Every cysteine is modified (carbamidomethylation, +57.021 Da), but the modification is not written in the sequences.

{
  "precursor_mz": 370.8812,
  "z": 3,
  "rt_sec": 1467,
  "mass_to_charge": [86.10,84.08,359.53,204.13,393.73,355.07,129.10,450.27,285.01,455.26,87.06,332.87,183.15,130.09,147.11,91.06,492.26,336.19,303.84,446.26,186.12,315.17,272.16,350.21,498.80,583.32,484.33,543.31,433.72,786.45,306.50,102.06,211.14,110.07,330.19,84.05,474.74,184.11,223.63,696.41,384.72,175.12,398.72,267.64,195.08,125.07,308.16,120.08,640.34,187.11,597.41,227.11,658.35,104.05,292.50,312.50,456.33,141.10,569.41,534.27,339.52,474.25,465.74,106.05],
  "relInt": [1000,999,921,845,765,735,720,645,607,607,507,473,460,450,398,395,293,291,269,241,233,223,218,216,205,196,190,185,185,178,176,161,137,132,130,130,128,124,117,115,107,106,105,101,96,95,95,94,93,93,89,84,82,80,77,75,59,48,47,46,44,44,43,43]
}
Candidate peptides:
* NPISRPLEGK (near certain, 99%)
Chemical formula: C48H83N15O15
Share of listed intensity explained: 56%
Bonds covered: 8 of 9
Protein match: Nucleolar protein 8 (NOL8, Q76FK4)
Location: 670-679
Measured neutral mass: 1109.622 Da
Order not fixed by the main ion series: L7-E8
Explained peaks:
y1	147.11
y2	204.13
y4	446.26
y5	543.31
y5++	272.16
y6++	350.21
y7	786.45
y7++	393.73
y8++	450.27
y9++	498.80
y9+++	332.87
y1-H2O	129.10
y1-NH3	130.09
y2-H2O	186.12
y2-NH3	187.11
y3-H2O	315.17
y7-H2O++	384.72
b2-NH3	195.08
b3-NH3	308.16
b9-NH3++	474.25
a1	87.06
a2	184.11
Imm-E-H2O	84.05
Imm-K-NH3	84.08
Imm-L/I	86.10
Imm-E	102.06

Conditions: The specimen is from Homo sapiens. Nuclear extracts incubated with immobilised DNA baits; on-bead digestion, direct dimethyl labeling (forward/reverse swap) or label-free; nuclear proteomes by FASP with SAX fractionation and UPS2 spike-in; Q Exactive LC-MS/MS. Conditions of this sample: treatment: SP1 motif DNA; method: label-free; digestion: trypsin and LysC. Proteolysis: trypsin. The peptide ions were fragmented by HCD.